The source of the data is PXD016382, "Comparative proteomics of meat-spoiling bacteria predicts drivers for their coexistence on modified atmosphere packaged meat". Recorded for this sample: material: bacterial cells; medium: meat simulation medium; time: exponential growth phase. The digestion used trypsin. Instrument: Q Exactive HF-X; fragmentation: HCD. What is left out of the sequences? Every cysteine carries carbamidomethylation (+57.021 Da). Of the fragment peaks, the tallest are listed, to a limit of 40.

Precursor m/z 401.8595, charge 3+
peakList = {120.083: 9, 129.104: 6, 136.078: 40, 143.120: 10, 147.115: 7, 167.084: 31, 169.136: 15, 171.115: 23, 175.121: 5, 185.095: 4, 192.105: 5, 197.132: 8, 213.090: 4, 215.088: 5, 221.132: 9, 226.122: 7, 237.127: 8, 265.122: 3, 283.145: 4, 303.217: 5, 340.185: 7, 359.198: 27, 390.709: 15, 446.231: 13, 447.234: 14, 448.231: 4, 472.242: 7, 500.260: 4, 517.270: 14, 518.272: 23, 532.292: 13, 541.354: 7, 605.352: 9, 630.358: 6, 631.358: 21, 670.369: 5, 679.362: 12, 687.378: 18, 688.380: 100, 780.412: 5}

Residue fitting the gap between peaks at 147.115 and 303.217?
Gap: 156.102 | Match: arginine (R) | Residue mass: 156.101

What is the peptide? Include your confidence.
{"EMYTFNDRK": "firm"}

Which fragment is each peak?
120.083 F immonium, 129.104 y1-H2O, 136.078 Y immonium, 147.115 y1, 303.217 y2, 340.185 y5^2, 390.709 y6^2, 472.242 y7^2, 532.292 y4, 679.362 y5, 780.412 y6

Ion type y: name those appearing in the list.
y1, y2, y4, y5, y6 and y7.

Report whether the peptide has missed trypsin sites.
Uncut after R8; total 1.

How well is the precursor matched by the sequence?
The computed m/z is 401.8536; the error is therefore +14.7 ppm.